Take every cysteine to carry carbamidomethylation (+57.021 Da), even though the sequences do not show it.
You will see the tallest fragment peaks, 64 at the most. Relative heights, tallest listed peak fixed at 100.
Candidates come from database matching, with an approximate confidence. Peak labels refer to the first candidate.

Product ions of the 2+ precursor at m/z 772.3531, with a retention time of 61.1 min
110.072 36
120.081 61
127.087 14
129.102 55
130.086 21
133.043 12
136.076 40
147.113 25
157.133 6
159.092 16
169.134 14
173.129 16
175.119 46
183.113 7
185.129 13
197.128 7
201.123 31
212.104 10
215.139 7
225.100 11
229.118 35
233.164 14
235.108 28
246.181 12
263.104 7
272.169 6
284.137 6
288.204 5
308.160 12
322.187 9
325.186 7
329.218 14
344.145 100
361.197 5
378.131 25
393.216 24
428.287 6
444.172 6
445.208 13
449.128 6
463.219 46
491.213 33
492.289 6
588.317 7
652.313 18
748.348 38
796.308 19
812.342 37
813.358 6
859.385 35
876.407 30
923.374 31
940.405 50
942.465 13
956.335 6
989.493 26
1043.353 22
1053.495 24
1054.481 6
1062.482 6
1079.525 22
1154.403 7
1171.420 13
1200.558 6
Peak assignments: y1 147.113, y2 246.181, y3 393.216, y4 492.289, y5 652.313, y6 812.342, y7 940.405, y8 1053.495, y9 1200.558, b2 229.118, b3 344.145, b4 491.213, y1-H2O 129.102, y1-NH3 130.086, y3-CH4SO 329.218, y4-CH4SO 428.287, y5-CH4SO 588.317, y6-CH4SO 748.348, y7-CH4SO 876.407, y7-NH3 923.374, y8-CH4SO 989.493, a2 201.123, a4 463.219, int. DDF 378.131, int. QCC 449.128, immonium F 120.081, immonium C(cam) 133.043
Hits:
1. LDDFIQCCVM(+15.99)VK	99%
Mods: oxidation on M10
Formula: C65H106N16O21S3
Theoretical neutral mass: 1542.6881 Da
Share of listed intensity explained: 60%
Bond coverage: 10 of 11
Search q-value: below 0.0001
Taxon: Dreissena polymorpha
Residues whose order the peaks leave open: L1-D2

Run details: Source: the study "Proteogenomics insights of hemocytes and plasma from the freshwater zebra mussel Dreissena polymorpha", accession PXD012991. The sample was taken from Dreissena polymorpha. Digestion protease: trypsin. Instrument: Q Exactive.